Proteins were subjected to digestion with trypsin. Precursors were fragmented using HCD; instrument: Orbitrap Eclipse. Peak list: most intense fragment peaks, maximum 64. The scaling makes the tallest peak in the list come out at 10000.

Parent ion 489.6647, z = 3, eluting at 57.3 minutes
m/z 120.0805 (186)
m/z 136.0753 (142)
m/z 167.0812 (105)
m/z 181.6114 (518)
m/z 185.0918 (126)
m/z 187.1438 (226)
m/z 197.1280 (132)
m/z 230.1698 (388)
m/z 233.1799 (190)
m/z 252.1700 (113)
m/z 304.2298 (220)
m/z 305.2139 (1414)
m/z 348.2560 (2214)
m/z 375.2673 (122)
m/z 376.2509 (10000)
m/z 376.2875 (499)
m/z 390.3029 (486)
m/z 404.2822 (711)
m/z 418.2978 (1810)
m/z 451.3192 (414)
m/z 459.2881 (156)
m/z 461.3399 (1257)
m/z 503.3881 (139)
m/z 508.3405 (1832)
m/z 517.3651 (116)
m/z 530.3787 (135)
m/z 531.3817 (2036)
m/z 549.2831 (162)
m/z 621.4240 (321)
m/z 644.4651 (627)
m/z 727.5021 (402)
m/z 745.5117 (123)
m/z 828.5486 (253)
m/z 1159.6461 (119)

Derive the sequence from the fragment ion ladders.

Taking the precursor at m/z 489.6647 with its charge of 3+, we get a neutral mass of 1465.972 Da.

y ions read from the C-terminal end; the starting point is water plus a proton (19.018):
y1 451.3192: +432.3014 = K(+304.21)
y2 508.3405: +57.0213 = G
y3 621.4240: +113.0835 = L/I
Gap between the last y ion and the whole peptide (MH+): 845.56 = a stretch of undetermined residues

b ladder, starting at 1.007 for a proton, read from the N-terminus:
b1 418.2978: +417.2905 = L/I with the terminal +304.21
b2 531.3817: +113.0839 = L/I
b3 644.4651: +113.0834 = L/I
b4 745.5117: +101.0466 = T

Between the cleavages of b 745.5117 and y 621.4240, by the precursor mass: 101.05 = T

Peptide matched to the spectrum: (+304.21)-LILTTLGK(+304.21), computed mass 1465.973 Da. The ladders do not distinguish L from I.

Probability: 99%
Assigned peaks: 451.32 y1; 508.34 y2; 621.42 y3; 418.30 b1; 531.38 b2; 644.47 b3; 745.51 b4; 727.50 b4-H2O; 828.55 b5-H2O; 390.30 a1; 503.39 a2; 305.21 intact tag